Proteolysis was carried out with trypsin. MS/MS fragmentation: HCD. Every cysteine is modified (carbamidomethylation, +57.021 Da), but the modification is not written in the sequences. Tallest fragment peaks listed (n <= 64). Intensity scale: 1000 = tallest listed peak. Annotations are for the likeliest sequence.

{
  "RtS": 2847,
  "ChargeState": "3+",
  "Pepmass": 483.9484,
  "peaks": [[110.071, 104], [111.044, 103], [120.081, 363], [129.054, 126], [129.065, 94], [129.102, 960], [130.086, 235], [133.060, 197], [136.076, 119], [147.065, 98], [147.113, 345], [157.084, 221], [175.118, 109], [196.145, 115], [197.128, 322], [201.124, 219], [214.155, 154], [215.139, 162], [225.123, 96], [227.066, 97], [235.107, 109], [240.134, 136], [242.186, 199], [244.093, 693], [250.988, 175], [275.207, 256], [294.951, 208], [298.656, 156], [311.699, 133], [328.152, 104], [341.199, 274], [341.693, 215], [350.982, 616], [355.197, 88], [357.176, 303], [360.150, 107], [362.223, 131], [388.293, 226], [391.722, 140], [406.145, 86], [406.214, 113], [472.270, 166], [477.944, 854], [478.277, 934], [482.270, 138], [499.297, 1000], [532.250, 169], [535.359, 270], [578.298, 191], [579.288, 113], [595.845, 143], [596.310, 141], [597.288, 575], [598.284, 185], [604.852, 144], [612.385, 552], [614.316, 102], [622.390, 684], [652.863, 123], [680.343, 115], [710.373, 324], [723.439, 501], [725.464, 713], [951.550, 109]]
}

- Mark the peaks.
  120.08 = Imm-F, 129.10 = y_1-H2O, 130.09 = y_1-NH3, 147.11 = y_1, 197.13 = int(IT-H2O), 214.16 = a_2, 215.14 = int(IT), 225.12 = b_2-NH3, 235.11 = int(SF), 242.19 = int(LK), 275.21 = y_2, 298.66 = b_5-H2O++, 311.70 = y_5++, 355.20 = b_6-H2O++, 362.22 = y_6++, 388.29 = y_3, 406.21 = b_7-NH3++, 477.94 = parent-H2O+++, 478.28 = parent-NH3+++, 535.36 = y_4, 595.85 = y_10-H2O++, 597.29 = b_5-NH3, 604.85 = y_10++, 614.32 = b_5, 622.39 = y_5, 710.37 = b_6-NH3, 723.44 = y_6, 951.55 = y_8

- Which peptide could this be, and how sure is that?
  {"QIEKDITSFLKK": "high, 99%"}

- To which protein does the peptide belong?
  Cytochrome P450 2U1 (CYP2U1, Q7Z449), residues 289 to 300.

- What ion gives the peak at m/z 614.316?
  Ion b_5 is the peak at m/z 614.316: the first 5 residues (QIEKD), charge 1+.

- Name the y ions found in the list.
  y1, y2, y3, y4, y5, y6, y8 and y10.

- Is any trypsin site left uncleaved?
  Yes, 2: after K4 and K11.